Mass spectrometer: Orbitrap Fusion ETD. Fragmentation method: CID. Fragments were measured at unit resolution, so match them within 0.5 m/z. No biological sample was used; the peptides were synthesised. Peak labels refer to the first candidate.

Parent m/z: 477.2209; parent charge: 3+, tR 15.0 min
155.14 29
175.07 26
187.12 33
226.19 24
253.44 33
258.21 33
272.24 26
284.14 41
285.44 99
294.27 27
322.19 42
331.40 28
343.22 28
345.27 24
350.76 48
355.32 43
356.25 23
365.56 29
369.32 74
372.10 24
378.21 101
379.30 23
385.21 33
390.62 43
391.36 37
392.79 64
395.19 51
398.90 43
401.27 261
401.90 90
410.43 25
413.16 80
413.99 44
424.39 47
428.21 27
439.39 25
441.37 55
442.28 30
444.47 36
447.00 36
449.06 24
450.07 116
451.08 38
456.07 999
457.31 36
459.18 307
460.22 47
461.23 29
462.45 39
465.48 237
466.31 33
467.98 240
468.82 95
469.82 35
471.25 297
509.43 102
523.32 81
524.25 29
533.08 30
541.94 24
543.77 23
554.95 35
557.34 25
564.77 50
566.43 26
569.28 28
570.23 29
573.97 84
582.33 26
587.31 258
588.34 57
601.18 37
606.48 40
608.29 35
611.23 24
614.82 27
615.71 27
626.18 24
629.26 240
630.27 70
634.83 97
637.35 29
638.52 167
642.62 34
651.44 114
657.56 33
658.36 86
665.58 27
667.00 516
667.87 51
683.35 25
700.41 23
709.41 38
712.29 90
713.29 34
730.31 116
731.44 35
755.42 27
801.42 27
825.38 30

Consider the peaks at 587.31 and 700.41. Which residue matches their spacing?
Here the gap is 113.10, a match for leucine or isoleucine (L/I) with its residue mass of 113.08.

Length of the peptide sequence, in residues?
Residues: 12.

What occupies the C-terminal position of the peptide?
Arginine, symbol R.

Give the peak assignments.
- y11^2+, 667.00
- y3, 459.18
- parent-H2O^3+, 471.25
- y6^2+, 401.27
- y4, 587.31
- b6, 629.26
- y10^2+, 638.52
- b7, 730.31
- y8^2+, 509.43
- b7-H2O, 712.29
- y9^2+, 573.97
- b4, 413.16
- b6 13C, 630.27
- y4 13C, 588.34
- y3 13C, 460.22
- y2, 322.19
- b3, 284.14
- b7 13C, 731.44
- b7-H2O 13C, 713.29
- b2, 155.14
- y6, 801.42
- y1, 175.07
- y5, 700.41

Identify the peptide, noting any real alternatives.
- PGEETDTIQHM[+15.9949]R 0.99

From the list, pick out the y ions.
y1, y2, y3, y4, y5, y6, y8, y9, y10 and y11.

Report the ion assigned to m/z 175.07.
m/z 175.07 is identified as y1, representing the last residue (R), charge 1+.

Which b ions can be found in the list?
b2, b3, b4, b6 and b7.